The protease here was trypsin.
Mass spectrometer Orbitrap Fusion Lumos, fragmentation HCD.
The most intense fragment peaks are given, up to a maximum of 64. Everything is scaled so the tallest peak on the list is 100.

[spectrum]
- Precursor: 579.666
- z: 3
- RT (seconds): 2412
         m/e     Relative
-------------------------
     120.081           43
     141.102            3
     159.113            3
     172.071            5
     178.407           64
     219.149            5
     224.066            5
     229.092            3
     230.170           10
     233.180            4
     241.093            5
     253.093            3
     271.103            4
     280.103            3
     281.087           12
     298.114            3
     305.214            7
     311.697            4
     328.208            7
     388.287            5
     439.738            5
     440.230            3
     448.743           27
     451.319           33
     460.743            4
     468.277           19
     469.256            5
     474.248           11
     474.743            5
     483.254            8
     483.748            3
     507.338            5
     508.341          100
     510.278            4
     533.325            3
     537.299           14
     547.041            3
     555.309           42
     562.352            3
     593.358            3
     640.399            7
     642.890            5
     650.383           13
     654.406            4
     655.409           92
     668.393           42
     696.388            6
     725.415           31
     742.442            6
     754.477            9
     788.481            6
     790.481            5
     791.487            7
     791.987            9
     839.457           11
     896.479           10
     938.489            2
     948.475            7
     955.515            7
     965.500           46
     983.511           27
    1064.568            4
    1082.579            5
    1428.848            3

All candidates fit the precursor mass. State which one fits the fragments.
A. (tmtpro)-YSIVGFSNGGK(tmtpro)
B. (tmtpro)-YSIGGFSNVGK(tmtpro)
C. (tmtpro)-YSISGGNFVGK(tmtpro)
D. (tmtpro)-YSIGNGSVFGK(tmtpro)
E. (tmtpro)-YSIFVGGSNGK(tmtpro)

Answer D: (tmtpro)-YSIGNGSVFGK(tmtpro). The b and y ion matches total 5 for A, 6 for B, 7 for C, 13 for D and 6 for E.

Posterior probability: 99%
Explained peaks: imm F 120.081, internal GN 172.071, internal GNG 229.092, tag ion 305.214, y(3)++ 328.208, y(1) 451.319, b(1) 468.277, y(2) 508.341, b(2)-H2O 537.299, b(2) 555.309, a(3) 640.399, b(3)-H2O 650.383, y(3) 655.409, b(3) 668.393, b(4) 725.415, y(4) 754.477, b(5) 839.457, b(6) 896.479, a(7) 955.515, b(7)-H2O 965.500, b(7) 983.511, b(8)-H2O 1064.568, b(8) 1082.579